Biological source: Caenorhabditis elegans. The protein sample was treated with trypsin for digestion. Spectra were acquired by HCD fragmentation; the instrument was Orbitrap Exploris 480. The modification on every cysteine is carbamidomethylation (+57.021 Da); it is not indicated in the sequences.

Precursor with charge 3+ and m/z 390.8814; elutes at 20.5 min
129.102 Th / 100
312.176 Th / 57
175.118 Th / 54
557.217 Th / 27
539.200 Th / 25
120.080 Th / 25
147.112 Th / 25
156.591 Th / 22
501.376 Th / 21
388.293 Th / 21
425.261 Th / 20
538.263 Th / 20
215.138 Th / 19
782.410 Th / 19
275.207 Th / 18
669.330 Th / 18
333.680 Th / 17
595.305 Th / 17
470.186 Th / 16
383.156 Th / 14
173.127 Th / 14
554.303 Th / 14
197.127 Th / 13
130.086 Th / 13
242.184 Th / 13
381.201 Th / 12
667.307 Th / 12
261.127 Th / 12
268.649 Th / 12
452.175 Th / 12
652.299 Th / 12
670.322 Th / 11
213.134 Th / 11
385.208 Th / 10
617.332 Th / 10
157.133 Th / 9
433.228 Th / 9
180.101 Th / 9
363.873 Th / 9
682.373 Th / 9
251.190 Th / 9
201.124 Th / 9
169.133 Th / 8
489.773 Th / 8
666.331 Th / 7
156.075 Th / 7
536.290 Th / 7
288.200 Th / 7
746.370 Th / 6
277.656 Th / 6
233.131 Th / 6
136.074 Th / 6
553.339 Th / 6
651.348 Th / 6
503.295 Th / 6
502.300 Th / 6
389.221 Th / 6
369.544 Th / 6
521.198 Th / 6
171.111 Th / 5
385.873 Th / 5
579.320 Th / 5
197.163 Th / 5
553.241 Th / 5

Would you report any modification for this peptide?
Yes, this peptide has oxidation on M3.

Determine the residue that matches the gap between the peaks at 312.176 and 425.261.
Observed difference: 113.085. Matching residue: leucine or isoleucine (L/I). Residue mass: 113.084.

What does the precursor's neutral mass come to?
Using (m/z − 1.00728) × 3, the mass is 1169.622 Da.

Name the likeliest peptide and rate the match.
1) KLM[Oxidation]LDEIHR | high

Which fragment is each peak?
156.591  y2 2+
175.118  y1
213.134  y3 2+
242.184  b2
268.649  y4-H2O 2+
277.656  y4 2+
312.176  y2
369.544  p-CH4SO 3+
385.208  p-NH3 3+
389.221  b3
425.261  y3
502.300  b4
536.290  y4-H2O
554.303  y4
617.332  b5
652.299  y5-NH3
669.330  y5
682.373  b6-CH4SO
746.370  b6
782.410  y6